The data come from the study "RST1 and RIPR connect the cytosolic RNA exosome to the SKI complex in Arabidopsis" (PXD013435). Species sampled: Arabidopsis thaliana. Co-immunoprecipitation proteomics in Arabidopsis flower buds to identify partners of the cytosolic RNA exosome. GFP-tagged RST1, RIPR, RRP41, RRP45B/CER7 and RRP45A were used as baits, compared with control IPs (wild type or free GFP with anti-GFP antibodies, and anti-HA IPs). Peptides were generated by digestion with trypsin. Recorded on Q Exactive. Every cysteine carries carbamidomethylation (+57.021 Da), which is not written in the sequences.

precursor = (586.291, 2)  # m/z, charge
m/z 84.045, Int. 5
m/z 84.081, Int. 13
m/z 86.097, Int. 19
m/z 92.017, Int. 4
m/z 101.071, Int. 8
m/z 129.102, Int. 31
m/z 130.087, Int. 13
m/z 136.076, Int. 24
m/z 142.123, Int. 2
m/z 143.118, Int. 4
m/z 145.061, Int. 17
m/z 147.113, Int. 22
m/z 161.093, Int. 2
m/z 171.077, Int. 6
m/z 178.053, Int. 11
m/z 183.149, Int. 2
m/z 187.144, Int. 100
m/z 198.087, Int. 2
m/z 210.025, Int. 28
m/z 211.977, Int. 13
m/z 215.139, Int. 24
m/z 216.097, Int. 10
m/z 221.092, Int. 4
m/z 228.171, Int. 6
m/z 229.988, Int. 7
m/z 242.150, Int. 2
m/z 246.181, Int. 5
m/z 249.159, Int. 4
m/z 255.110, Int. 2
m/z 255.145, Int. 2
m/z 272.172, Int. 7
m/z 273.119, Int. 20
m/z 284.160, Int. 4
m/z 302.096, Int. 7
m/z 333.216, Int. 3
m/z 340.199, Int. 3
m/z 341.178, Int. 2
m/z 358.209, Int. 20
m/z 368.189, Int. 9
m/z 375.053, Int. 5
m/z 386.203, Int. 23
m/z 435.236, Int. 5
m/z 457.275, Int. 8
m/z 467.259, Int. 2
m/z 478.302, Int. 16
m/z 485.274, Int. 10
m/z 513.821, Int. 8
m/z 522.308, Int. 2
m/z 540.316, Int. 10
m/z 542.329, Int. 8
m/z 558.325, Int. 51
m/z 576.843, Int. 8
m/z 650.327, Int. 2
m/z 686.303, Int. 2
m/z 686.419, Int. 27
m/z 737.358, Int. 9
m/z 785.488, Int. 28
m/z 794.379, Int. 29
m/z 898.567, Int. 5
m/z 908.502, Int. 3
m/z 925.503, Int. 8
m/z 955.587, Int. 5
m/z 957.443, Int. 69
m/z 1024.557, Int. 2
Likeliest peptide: TIYGSNTYPR (secure, 99%)
PTMs: none; Elemental formula: C52H78N14O17; Monoisotopic mass: 1170.5669 Da; Cleavages seen: 5 of 9; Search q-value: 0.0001; Order not fixed by the main ion series: T1-I2, G4-S5, N6-T7, P9-R10
What each peak is: 86.097 imm L/I, 136.076 imm Y, 187.144 a2, 215.139 b2, 255.145 y2-NH3, 272.172 y2, 435.236 y3, 650.327 y5, 794.379 y7, 957.443 y8